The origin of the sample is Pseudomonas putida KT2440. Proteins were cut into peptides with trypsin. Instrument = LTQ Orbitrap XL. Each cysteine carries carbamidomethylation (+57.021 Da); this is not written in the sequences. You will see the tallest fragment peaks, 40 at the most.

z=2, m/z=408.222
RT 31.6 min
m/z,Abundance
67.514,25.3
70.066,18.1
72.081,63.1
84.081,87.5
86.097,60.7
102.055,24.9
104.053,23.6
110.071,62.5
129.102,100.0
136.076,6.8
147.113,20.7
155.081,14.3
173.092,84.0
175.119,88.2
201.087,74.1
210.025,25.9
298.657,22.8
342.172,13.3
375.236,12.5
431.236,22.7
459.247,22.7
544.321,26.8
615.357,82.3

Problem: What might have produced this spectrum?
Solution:
1. AEALQQR - fairly confident, 95%

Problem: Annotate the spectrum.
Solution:
ion	m/z
y1	175.119
y3	431.236
y4	544.321
y5	615.357
b2	201.087
a2	173.092
imm. L/I	86.097
imm. E	102.055

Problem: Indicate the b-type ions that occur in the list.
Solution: b2.